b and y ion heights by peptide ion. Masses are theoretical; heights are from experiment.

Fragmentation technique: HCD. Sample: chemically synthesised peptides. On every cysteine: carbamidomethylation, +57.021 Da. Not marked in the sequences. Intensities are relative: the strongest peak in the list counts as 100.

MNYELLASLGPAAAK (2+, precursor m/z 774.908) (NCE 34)
(147.113,7) = y1+
(218.150,16) = y2+
(246.091,87) = b2+
(289.187,15) = y3+
(360.224,2) = y4+
(409.154,35) = b3+
(457.277,44) = y5+
(514.298,87) = y6+
(538.197,23) = b4+
(627.382,29) = y7+
(651.281,10) = b5+
(714.414,65) = y8+
(764.365,4) = b6+
(785.452,100) = y9+
(835.402,2) = b7+
(898.536,71) = y10+
(1011.620,41) = y11+
(1140.662,18) = y12+
(1303.726,13) = y13+

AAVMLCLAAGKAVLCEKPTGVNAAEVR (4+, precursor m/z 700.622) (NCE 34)
(143.081,27) = b2+
(175.119,15) = y1+
(242.150,43) = b3+
(273.156,2) = y5++
(274.187,18) = y2+
(373.190,11) = b4+
(403.230,4) = y3+
(474.267,13) = y4+
(486.274,4) = b5+
(507.272,25) = y10++
(545.304,9) = y5+
(571.320,17) = y11++
(579.312,4) = b12++
(596.317,3) = b17+++
(614.668,3) = y17+++
(633.675,4) = y18+++
(657.354,11) = y19+++
(659.347,15) = y6+
(681.034,21) = y20+++
(681.358,5) = b20+++
(715.856,17) = y13++
(718.728,18) = y21+++
(752.395,8) = b22+++
(759.389,7) = b7+
(772.072,56) = y22+++
(772.398,24) = y14++
(809.766,59) = y23+++
(815.437,14) = y8+
(821.933,9) = y15++
(830.426,3) = b8+
(853.447,53) = y24+++
(857.451,26) = y16++
(886.469,23) = y25+++
(901.463,4) = b9+
(916.485,20) = y9+
(921.499,7) = y17++
(950.009,33) = y18++
(985.528,36) = y19++
(1013.537,100) = y10+
(1021.047,40) = y20++
(1077.589,25) = y21++
(1141.632,11) = y11+
(1157.604,19) = y22++
(1157.617,19) = b12+
(1270.675,7) = y12+
(1430.706,7) = y13+
(1543.790,4) = y14+

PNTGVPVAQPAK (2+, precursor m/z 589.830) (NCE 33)
(147.113,20) = y1+
(212.103,43) = b2+
(218.150,5) = y2+
(313.151,14) = b3+
(315.203,38) = y3+
(355.713,4) = y7++
(370.172,22) = b4+
(469.241,16) = b5+
(514.298,9) = y5+
(710.420,100) = y7+
(866.509,10) = y9+
(967.557,22) = y10+
(1081.600,10) = y11+

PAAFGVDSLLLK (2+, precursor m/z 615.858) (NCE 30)
(147.113,36) = y1+
(169.097,100) = b2+
(240.134,93) = b3+
(260.197,26) = y2+
(373.281,12) = y3+
(387.203,25) = b4+
(444.224,9) = b5+
(496.295,6) = y9++
(543.293,6) = b6+
(573.397,16) = y5+
(658.320,6) = b7+
(688.424,20) = y6+
(787.492,10) = y7+
(844.514,76) = y8+
(858.436,8) = b9+
(971.520,11) = b10+
(991.582,65) = y9+
(1062.619,78) = y10+
(1133.656,48) = y11+

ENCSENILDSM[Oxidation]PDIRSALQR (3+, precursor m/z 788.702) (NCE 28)
(175.119,3) = y1+
(244.093,5) = b2+
(404.123,5) = b3+
(422.262,16) = y7++
(491.155,4) = b4+
(528.301,13) = y9++
(601.819,5) = y10++
(620.198,1) = b5+
(645.335,29) = y11++
(702.849,49) = y12++
(734.241,1) = b6+
(759.391,100) = y13++
(815.933,27) = y14++
(843.516,4) = y7+
(847.325,4) = b7+
(872.954,40) = y15++
(937.475,19) = y16++
(980.991,32) = y17++
(1061.007,15) = y18++

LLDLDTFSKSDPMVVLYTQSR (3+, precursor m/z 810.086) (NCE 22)
(175.119,4) = y1+
(227.175,14) = b2+
(262.151,9) = y2+
(342.202,18) = b3+
(384.206,5) = y6++
(390.210,13) = y3+
(433.740,11) = y7++
(455.286,5) = b4+
(483.274,6) = y8++
(491.257,35) = y4+
(570.313,9) = b5+
(597.321,26) = y10++
(618.311,6) = b11++
(654.321,100) = y5+
(666.838,14) = b12++
(671.361,5) = b6+
(732.358,22) = b13++
(767.405,73) = y6+
(781.892,79) = b14++
(805.914,6) = y14++
(818.429,9) = b7+
(831.426,74) = b15++
(866.473,62) = y7+
(879.448,10) = y15++
(887.968,31) = b16++
(929.972,10) = y16++
(965.541,17) = y8+
(969.500,7) = b17++
(987.485,17) = y17++
(1020.024,6) = b18++
(1044.027,8) = y18++
(1101.541,26) = y19++
(1193.635,7) = y10+
(1235.615,17) = b11+
(1463.709,7) = b13+
(1562.777,4) = b14+

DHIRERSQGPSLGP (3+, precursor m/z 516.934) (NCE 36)
(116.071,100) = y1+
(173.092,95) = y2+
(253.093,10) = b2+
(286.176,1) = y3+
(366.177,3) = b3+
(404.215,1) = b6++
(447.731,1) = b7++
(511.760,2) = b8++
(522.278,1) = b4+
(540.271,12) = b9++
(588.797,3) = b10++
(592.313,1) = y11++
(632.313,58) = b11++
(648.855,1) = y12++
(651.321,3) = b5+
(688.855,15) = b12++
(717.366,31) = b13++
(807.422,1) = b6+